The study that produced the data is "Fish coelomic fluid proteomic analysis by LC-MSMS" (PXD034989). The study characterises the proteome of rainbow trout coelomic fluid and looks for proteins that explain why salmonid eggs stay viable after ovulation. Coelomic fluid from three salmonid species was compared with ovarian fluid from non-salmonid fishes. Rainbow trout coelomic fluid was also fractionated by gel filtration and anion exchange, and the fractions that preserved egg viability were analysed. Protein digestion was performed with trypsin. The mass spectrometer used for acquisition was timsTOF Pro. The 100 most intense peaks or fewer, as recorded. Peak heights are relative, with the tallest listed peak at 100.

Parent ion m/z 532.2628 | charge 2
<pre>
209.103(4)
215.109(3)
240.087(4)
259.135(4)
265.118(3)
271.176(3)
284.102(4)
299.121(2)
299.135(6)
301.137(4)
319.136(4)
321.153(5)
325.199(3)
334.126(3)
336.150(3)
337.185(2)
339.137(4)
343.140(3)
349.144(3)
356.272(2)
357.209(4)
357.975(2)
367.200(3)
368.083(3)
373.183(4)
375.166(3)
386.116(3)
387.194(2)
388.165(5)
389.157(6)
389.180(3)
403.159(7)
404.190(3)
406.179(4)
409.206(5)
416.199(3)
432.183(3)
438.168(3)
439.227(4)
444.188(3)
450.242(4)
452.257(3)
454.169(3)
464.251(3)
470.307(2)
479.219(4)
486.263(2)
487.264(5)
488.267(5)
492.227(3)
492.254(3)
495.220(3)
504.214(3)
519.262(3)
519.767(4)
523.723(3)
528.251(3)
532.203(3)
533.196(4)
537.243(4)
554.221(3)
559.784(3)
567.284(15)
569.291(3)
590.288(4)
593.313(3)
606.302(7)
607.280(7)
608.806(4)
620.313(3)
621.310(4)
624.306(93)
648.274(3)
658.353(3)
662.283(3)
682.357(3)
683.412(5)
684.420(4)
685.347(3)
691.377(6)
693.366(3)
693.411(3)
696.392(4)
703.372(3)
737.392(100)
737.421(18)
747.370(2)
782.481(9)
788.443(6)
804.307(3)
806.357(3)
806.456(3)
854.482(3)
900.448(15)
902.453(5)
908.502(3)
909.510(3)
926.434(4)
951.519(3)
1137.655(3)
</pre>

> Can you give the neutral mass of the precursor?
Using (m/z − 1.00728) × 2, the mass is 1062.511 Da.

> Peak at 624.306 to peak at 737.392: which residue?
It works out to 113.086, which fits leucine or isoleucine (L/I) (residue mass 113.084).

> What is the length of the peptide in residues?
Peptide length = 9 residues.

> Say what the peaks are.
259.14: y2-NH3, 265.12: int YT, 299.14: a2, 336.15: int AYT, 439.23: y3, 492.25: y4-H2O, 567.28: y5, 606.30: y6-H2O, 607.28: b6-H2O, 624.31: y6, 737.39: y7, 900.45: y8

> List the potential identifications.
{"YYIGGAYTR": "firm"}